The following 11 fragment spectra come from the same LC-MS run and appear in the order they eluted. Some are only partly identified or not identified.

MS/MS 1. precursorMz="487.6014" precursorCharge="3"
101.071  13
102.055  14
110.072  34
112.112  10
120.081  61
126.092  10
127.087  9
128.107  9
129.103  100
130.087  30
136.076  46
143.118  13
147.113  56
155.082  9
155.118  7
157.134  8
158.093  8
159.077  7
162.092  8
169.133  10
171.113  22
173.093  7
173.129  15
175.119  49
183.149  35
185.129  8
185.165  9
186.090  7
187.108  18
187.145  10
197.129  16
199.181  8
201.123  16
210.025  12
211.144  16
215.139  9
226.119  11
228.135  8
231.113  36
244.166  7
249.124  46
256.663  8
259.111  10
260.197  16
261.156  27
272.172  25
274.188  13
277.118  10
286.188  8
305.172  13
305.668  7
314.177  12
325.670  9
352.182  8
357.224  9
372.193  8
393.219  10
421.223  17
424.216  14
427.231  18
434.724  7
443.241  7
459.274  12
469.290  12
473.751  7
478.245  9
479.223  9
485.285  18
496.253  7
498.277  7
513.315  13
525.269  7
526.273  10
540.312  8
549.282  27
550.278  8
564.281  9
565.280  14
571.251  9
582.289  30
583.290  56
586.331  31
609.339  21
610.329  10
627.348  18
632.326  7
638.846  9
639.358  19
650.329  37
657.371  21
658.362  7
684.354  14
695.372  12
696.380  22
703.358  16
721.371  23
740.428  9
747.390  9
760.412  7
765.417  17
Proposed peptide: (ac)-KQQISLATQM(ox)VR
Certainty: 70%
Competing matches: something else (30%)
What each peak is: immonium Q at 101.071 | a1 at 143.118 | y1-NH3 at 158.093 | b1 at 171.113 | y1 at 175.119 | y2 at 274.188 | b5-H2O^2 at 305.172 | b5-NH3^2 at 305.668 | b5^2 at 314.177 | y5^2 at 325.670 | y6-H2O^2 at 352.182 | y3-CH4SO at 357.224 | y3 at 421.223 | b3 at 427.231 | y4-CH4SO at 485.285 | b4 at 540.312 | y4 at 549.282 | y5-CH4SO at 586.331 | b5-H2O at 609.339 | b5 at 627.348 | y5-H2O at 632.326 | y5 at 650.329 | y6-CH4SO at 657.371 | y6-H2O at 703.358 | y6 at 721.371 | b6 at 740.428

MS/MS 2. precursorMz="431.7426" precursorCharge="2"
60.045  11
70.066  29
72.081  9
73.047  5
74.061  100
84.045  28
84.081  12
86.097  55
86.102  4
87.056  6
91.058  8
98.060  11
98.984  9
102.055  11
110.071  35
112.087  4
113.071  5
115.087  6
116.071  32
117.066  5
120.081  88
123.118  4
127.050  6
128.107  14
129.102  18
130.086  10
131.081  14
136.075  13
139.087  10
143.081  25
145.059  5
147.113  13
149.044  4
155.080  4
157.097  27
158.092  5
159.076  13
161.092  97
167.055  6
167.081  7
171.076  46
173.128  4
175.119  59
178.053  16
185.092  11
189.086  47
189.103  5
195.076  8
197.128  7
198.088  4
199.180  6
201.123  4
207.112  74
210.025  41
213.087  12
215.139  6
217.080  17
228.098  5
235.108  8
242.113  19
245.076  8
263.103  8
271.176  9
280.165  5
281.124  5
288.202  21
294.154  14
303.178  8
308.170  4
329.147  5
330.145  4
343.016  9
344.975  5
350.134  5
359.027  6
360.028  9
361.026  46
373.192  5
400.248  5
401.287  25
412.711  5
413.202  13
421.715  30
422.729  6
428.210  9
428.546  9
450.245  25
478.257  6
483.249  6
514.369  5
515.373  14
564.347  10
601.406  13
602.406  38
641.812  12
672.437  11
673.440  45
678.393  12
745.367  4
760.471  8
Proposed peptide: (+26)-ASNYIIR
Certainty: 70%
Competing matches: something else (30%)
What each peak is: immonium S at 60.045 | a1 at 70.066 | immonium L/I at 86.097 | immonium N at 87.056 | b1 at 98.060 | immonium R-NH3 at 112.087 | immonium Y at 136.075 | a2 at 157.097 | y1-NH3 at 158.092 | b2-H2O at 167.081 | y1 at 175.119 | b2 at 185.092 | y2-NH3 at 271.176 | b3-H2O at 281.124 | y2 at 288.202 | y3 at 401.287 | y4 at 564.347 | y5 at 678.393

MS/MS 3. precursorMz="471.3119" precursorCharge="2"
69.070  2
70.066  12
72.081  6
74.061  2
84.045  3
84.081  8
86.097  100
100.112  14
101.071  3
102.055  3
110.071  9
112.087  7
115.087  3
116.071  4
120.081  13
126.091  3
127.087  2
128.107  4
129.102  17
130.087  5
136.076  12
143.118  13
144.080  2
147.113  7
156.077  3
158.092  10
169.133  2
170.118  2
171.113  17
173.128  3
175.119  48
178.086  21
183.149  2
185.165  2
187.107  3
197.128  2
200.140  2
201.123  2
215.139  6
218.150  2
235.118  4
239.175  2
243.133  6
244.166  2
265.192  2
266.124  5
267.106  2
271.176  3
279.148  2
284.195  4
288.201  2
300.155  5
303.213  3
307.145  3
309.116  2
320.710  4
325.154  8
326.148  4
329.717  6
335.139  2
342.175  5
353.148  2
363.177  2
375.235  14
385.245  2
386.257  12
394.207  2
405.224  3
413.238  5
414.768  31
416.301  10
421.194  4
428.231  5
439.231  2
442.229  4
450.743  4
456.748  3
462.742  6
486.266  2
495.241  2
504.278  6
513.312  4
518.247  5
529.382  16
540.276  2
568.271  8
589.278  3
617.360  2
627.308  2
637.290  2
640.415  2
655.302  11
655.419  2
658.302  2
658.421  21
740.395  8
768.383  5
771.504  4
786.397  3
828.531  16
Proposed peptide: IGIEIIKR
Certainty: 90%
Formula: C43H80N12O11; Backbone bonds with an ion: 7 of 7; Stretches of unproven order: none
What each peak is: immonium E-H2O at 84.045 | immonium K-NH3 at 84.081 | immonium L/I at 86.097 | immonium E at 102.055 | immonium R-NH3 at 112.087 | a2 at 143.118 | y1-NH3 at 158.092 | b2 at 171.113 | y1 at 175.119 | internal IE-CO at 215.139 | internal IE at 243.133 | y4^2 at 265.192 | b3 at 284.195 | internal GIE at 300.155 | y2 at 303.213 | y5-H2O^2 at 320.710 | y5^2 at 329.717 | a4 at 385.245 | y6^2 at 386.257 | b4 at 413.238 | y7^2 at 414.768 | y3 at 416.301 | y4 at 529.382 | y5-H2O at 640.415 | y5 at 658.421 | y6 at 771.504 | y7 at 828.531

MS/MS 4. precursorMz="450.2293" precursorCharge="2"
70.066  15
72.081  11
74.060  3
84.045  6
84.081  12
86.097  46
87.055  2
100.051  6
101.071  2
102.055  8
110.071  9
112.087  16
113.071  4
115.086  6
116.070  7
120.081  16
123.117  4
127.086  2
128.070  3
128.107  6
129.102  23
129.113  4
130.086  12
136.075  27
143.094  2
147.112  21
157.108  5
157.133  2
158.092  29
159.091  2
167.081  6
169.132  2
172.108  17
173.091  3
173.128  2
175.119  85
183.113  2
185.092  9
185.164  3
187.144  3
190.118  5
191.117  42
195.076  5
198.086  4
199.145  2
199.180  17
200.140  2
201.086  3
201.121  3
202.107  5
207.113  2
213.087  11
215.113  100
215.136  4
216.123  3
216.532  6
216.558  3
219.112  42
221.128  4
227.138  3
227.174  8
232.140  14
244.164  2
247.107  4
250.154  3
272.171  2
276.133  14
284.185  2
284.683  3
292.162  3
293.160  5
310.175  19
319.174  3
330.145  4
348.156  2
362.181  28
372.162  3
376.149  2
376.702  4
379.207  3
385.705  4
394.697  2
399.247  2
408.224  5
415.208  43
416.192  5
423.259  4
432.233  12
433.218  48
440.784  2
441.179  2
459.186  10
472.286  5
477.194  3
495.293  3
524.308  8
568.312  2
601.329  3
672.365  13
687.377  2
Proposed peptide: (+26)-EGYTIYK
Certainty: 45%
Competing matches: something else (55%)
What each peak is: immonium T at 74.060 | immonium E-H2O at 84.045 | immonium K-NH3 at 84.081 | immonium L/I at 86.097 | immonium E at 102.055 | a1 at 128.070 | y1-H2O at 129.102 | y1-NH3 at 130.086 | immonium Y at 136.075 | y1 at 147.112 | a2 at 185.092 | b2-H2O at 195.076 | b2 at 213.087 | y2-H2O at 292.162 | y2 at 310.175 | a3 at 348.156 | b3 at 376.149 | y3 at 423.259 | b4-H2O at 459.186 | b4 at 477.194 | y4 at 524.308

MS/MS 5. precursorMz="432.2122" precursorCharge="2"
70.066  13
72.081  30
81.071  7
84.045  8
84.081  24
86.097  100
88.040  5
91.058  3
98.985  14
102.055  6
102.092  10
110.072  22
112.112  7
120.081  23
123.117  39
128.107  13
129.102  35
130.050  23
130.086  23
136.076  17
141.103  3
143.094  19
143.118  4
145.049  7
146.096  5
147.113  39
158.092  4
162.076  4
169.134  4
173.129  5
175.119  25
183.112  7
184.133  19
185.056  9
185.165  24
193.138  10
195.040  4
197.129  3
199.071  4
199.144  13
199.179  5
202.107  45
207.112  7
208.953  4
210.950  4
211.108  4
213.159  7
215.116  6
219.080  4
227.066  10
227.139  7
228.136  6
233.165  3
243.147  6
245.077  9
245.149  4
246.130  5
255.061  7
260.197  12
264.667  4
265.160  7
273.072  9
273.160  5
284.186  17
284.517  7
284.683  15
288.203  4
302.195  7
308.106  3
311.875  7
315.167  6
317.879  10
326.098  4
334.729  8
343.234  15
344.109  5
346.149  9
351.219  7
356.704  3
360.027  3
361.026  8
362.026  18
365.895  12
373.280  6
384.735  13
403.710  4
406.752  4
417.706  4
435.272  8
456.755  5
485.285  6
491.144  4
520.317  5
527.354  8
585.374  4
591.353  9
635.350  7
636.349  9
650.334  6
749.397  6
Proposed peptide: (ac)-DDAM(ox)LLK
Certainty: 60%
Competing matches: something else (40%)
What each peak is: immonium K-NH3 at 84.081 | immonium L/I at 86.097 | immonium D at 88.040 | y1-H2O at 129.102 | a1 at 130.050 | y1-NH3 at 130.086 | y1 at 147.113 | a2 at 245.077 | b2-H2O at 255.061 | y2 at 260.197 | b2 at 273.072 | b3-H2O at 326.098 | b3 at 344.109 | y3 at 373.280 | b4 at 491.144 | y4 at 520.317 | y5-CH4SO at 527.354 | y5 at 591.353

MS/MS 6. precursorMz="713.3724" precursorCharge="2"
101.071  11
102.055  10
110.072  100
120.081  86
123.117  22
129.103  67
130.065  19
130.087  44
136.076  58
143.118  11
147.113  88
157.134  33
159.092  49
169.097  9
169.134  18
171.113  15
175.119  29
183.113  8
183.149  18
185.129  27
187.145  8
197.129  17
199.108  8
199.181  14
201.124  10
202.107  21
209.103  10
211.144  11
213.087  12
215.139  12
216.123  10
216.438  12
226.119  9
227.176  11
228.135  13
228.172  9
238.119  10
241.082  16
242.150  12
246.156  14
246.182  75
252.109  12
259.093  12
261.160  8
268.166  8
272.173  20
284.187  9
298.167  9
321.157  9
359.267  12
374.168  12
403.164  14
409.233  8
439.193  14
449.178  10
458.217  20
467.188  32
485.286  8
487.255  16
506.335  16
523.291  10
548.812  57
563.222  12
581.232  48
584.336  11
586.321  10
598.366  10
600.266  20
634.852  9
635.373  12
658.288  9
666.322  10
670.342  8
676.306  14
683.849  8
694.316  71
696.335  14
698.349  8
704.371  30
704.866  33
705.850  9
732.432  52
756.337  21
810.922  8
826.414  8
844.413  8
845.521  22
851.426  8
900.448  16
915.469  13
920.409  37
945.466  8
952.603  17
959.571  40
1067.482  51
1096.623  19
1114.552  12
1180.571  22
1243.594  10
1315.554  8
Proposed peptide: (ac)-DTAHNLPEFIVK
Certainty: 90%
Formula: C65H100N16O20; Backbone bonds with an ion: 11 of 11; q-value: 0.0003; Stretches of unproven order: none
What each peak is: immonium E at 102.055 | immonium H at 110.072 | immonium F at 120.081 | y1-H2O at 129.103 | y1-NH3 at 130.087 | y1 at 147.113 | internal LP-CO at 183.149 | internal AH at 209.103 | internal LP at 211.144 | internal NL at 228.135 | y2-H2O at 228.172 | b2-H2O at 241.082 | y2 at 246.182 | internal HN at 252.109 | b2 at 259.093 | internal FI at 261.160 | y3 at 359.267 | a4 at 439.193 | b4-H2O at 449.178 | b4 at 467.188 | internal LPEF at 487.255 | y4 at 506.335 | y9^2 at 548.812 | b5-H2O at 563.222 | b5 at 581.232 | y10^2 at 584.336 | internal PEFIV at 586.321 | y11^2 at 634.852 | y5 at 635.373 | a6 at 666.322 | b6-H2O at 676.306 | b6 at 694.316 | precursor-H2O^2 at 704.371 | precursor-NH3^2 at 704.866 | y6 at 732.432 | y7 at 845.521 | b8 at 920.409 | y8 at 959.571 | b9 at 1067.482 | y9 at 1096.623 | b10 at 1180.571

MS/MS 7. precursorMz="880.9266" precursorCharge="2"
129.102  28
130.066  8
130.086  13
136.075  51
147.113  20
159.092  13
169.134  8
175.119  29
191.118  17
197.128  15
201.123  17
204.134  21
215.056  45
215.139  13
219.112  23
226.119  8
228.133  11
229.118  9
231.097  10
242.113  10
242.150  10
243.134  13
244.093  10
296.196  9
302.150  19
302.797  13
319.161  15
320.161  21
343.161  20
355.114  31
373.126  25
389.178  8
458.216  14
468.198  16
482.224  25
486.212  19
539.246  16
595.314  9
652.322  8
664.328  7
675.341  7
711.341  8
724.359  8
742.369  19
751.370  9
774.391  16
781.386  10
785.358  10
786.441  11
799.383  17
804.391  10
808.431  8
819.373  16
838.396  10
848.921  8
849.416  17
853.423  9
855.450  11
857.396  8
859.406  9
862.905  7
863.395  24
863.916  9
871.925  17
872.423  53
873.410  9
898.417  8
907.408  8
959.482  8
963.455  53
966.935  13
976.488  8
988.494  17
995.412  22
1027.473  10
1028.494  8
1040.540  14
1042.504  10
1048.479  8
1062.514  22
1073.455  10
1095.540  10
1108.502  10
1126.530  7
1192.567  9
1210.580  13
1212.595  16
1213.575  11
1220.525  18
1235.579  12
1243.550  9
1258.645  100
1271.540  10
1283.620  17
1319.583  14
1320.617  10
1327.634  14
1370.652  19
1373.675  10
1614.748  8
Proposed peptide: FATASAD(cam)GQIFIYDGK
Certainty: 75%
Competing matches: something else (25%)
What each peak is: y1-H2O at 129.102 | y1-NH3 at 130.086 | immonium Y at 136.075 | y1 at 147.113 | a2 at 191.118 | y2 at 204.134 | b2 at 219.112 | b3-H2O at 302.150 | y3 at 319.161 | b3 at 320.161 | y4 at 482.224 | internal FIYD at 539.246 | y5 at 595.314 | y6-H2O at 724.359 | y6 at 742.369 | y7 at 855.450 | precursor-H2O^2 at 871.925 | precursor-NH3^2 at 872.423 | y9 at 1040.540 | y10 at 1212.595 | y11 at 1283.620 | y12 at 1370.652 | b15 at 1614.748

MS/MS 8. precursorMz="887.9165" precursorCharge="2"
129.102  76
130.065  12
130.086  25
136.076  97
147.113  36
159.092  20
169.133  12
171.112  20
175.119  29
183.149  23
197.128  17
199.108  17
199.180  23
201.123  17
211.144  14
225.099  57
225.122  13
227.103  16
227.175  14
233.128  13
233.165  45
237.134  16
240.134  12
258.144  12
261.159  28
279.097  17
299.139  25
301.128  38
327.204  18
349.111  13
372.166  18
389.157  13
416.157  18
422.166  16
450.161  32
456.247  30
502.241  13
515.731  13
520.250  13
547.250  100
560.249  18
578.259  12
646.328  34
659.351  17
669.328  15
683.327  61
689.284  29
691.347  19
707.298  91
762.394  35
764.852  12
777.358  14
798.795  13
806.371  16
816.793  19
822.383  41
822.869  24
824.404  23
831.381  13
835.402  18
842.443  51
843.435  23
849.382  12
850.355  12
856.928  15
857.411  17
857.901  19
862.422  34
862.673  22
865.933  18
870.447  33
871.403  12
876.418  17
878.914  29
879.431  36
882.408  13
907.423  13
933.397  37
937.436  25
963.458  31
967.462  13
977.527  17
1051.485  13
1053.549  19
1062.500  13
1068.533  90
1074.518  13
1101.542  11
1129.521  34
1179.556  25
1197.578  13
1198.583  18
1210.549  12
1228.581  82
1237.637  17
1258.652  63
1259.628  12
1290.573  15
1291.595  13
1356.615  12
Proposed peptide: GGDPTKEPEPVVHYDI with a sodium ion in place of a proton (+21.982 Da) (unlocalised)
Certainty: 90%
From protein: NADH dehydrogenase [ubiquinone] 1 beta subcomplex subunit 8, mitochondrial (Ndufb8, Q9D6J5)
What each peak is: immonium Y at 136.076 | internal PTK at 327.204 | b4 at 349.111 | internal HYD at 416.157 | a5 at 422.166 | b5 at 450.161 | internal PTKE at 456.247 | b10^2 at 515.731 | y4 at 547.250 | b6-H2O at 560.249 | b6 at 578.259 | y5 at 646.328 | internal PEPVVH at 659.351 | b13^2 at 683.327 | b7-H2O at 689.284 | b7 at 707.298 | y13^2 at 762.394 | b14^2 at 764.852 | b15^2 at 822.383 | y7 at 842.443 | precursor-H2O^2 at 878.914 | b9 at 933.397 | y9 at 1068.533 | b11 at 1129.521 | y10-H2O at 1179.556 | y10 at 1197.578 | y10+i at 1198.583 | b12-H2O at 1210.549 | b12 at 1228.581

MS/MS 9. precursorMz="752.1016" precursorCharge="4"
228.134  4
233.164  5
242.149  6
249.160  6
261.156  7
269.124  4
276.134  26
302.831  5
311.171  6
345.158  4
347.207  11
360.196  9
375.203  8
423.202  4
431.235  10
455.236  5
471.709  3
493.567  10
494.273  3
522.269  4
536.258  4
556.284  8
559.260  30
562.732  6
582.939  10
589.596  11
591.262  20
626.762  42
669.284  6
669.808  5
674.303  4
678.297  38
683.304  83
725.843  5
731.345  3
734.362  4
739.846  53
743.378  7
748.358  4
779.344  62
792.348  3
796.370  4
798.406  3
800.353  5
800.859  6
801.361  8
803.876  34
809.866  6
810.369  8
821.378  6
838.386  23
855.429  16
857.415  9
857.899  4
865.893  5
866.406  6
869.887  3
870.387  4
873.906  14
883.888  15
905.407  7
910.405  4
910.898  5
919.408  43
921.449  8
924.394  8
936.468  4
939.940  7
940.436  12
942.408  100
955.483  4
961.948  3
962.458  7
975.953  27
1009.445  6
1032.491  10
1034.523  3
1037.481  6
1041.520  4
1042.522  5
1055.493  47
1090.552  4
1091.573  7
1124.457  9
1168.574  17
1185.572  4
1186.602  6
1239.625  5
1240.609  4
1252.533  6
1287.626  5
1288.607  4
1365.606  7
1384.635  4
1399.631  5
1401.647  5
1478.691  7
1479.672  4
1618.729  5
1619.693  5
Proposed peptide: HDDRLNEEN(deam)GALLQC(cam)ALLYTSC(cam)AGQR
Certainty: 95%
Formula: C123H197N39O45S2; Backbone bonds with an ion: 14 of 25; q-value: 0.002; From protein: SEC24 homolog C, COPII coat complex component (Sec24c, G3X972); Stretches of unproven order: H1-N9, G10-A11, G24-R26
What each peak is: internal LN at 228.134 | internal LQ at 242.149 | internal C(cam)AL at 345.158 | y3 at 360.196 | y4 at 431.235 | y8^2 at 471.709 | b13^3 at 493.567 | b14^3 at 536.258 | b9^2 at 562.732 | b15^3 at 589.596 | y5 at 591.262 | b11^2 at 626.762 | b12-H2O^2 at 674.303 | y6 at 678.297 | b12^2 at 683.304 | b13^2 at 739.846 | y7 at 779.344 | b14^2 at 803.876 | b15^2 at 883.888 | b16-H2O^2 at 910.405 | b16-NH3^2 at 910.898 | b16^2 at 919.408 | y8-H2O at 924.394 | y8 at 942.408 | b17^2 at 975.953 | b18^2 at 1032.491 | y9-H2O at 1037.481 | y9 at 1055.493 | b9 at 1124.457 | y10 at 1168.574 | y11 at 1239.625 | b12 at 1365.606 | y12 at 1399.631 | b13 at 1478.691

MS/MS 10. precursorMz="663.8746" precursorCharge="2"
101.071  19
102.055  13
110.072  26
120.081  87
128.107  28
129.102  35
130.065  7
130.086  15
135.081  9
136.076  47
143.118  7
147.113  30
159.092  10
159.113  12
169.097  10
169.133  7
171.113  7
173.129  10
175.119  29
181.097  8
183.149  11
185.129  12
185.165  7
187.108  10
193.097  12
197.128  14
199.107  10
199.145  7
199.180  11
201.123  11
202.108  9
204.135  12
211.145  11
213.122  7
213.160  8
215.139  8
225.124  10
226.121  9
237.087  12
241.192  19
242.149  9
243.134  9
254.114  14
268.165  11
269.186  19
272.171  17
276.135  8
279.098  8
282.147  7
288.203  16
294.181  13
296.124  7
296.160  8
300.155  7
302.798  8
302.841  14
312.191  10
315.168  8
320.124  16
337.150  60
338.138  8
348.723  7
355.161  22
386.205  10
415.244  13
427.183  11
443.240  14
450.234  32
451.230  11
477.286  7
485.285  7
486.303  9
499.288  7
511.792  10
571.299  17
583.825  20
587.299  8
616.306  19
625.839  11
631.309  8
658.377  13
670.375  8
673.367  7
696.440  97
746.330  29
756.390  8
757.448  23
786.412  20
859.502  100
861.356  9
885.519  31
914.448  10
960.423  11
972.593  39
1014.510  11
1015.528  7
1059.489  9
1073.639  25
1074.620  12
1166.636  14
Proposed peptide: (ac)-NPTIYPLTLPR
Certainty: 80%
Competing matches: something else (20%)
What each peak is: immonium Y at 136.076 | y1 at 175.119 | a2 at 226.121 | b2-NH3 at 237.087 | b2 at 254.114 | y2 at 272.171 | internal PTI-H2O at 294.181 | internal PTI at 312.191 | b3-H2O at 337.150 | b3-NH3 at 338.138 | y6^2 at 348.723 | b3 at 355.161 | b4-H2O at 450.234 | y4 at 486.303 | b5 at 631.309 | y6 at 696.440 | y7 at 859.502 | y8 at 972.593 | y9 at 1073.639

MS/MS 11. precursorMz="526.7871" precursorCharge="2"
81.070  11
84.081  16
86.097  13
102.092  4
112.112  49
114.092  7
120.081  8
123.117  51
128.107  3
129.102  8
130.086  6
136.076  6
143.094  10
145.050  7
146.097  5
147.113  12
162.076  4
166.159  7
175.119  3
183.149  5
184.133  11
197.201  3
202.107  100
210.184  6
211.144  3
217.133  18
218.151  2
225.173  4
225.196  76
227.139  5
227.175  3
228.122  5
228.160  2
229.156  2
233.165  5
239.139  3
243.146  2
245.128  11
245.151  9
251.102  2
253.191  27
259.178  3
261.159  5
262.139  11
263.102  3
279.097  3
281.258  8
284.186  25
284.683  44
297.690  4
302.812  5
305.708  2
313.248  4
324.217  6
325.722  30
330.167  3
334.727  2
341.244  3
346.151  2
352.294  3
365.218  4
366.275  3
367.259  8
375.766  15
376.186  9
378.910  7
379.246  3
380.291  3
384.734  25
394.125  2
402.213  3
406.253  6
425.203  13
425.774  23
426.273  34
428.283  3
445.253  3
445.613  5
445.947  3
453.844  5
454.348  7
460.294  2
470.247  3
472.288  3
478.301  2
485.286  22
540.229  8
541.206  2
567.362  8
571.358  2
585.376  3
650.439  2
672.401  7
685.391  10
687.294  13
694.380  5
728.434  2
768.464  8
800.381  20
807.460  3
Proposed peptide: (+26)-LLLFDYDK
Certainty: 70%
Competing matches: something else (30%)
What each peak is: immonium K-NH3 at 84.081 | immonium L/I at 86.097 | a1 at 112.112 | immonium F at 120.081 | y1-H2O at 129.102 | y1-NH3 at 130.086 | immonium Y at 136.076 | y1 at 147.113 | a2 at 225.196 | b2 at 253.191 | y2 at 262.139 | b3 at 366.275 | internal LFD at 376.186 | internal DYD at 394.125 | y3 at 425.203 | y4 at 540.229 | y5 at 687.294 | y6 at 800.381

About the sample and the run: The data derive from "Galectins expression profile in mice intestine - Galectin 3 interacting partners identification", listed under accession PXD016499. Sampled organism(s): Mus musculus. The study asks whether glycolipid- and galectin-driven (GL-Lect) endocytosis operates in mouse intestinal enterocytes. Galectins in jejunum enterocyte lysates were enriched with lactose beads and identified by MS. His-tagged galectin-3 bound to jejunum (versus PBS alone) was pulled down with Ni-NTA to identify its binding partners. Experimental condition: strain: C57BL/6; material: jejunum enterocytes. The protease used was trypsin. Fragmented using HCD.